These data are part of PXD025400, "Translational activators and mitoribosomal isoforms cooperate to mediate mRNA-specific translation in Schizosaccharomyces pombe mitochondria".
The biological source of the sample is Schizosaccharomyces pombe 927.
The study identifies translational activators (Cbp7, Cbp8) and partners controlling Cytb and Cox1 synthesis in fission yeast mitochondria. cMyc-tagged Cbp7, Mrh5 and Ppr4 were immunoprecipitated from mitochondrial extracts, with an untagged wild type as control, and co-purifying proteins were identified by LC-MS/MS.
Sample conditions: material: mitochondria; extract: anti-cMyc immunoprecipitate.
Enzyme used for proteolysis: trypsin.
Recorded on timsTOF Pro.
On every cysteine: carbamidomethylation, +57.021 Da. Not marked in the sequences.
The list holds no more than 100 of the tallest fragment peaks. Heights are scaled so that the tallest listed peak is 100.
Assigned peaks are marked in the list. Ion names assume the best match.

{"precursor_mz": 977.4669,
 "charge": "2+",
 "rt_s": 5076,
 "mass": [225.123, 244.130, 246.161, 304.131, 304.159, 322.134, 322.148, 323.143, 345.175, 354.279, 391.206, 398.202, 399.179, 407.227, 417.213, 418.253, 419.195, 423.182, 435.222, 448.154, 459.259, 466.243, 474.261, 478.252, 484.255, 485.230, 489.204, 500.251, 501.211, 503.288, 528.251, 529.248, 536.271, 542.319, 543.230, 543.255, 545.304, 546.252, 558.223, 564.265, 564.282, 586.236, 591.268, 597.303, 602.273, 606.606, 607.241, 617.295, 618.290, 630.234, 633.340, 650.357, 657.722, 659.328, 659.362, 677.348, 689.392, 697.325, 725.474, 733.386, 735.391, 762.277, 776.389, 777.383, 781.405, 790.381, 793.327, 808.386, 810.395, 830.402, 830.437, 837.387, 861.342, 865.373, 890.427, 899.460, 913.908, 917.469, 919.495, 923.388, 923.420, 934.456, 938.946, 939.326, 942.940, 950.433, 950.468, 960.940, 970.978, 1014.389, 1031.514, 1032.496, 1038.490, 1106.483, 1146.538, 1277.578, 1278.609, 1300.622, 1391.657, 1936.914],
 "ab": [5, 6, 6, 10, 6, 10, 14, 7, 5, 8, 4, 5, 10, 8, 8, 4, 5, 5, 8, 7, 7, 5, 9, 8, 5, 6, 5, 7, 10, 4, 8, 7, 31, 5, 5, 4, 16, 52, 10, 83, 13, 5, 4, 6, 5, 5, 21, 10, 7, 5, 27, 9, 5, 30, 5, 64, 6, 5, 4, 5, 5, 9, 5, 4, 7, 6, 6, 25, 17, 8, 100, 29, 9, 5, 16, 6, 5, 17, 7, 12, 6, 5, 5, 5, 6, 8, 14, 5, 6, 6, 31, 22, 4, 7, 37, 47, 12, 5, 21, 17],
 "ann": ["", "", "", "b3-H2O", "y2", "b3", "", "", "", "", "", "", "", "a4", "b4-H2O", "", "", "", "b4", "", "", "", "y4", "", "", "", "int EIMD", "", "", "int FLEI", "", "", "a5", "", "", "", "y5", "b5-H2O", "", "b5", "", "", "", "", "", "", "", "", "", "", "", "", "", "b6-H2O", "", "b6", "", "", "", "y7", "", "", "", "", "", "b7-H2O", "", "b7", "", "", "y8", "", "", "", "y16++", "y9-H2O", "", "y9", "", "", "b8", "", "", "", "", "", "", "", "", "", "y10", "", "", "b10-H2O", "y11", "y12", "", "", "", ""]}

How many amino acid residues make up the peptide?
18 amino acid residues.

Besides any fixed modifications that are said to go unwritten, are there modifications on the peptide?
No modifications to list.

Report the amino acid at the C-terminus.
R = arginine.

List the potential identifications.
SSFLEIMDNSPTSAGLER 0.99

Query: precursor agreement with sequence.
The deviation from the calculated m/z of 977.4648 is +2.2 ppm.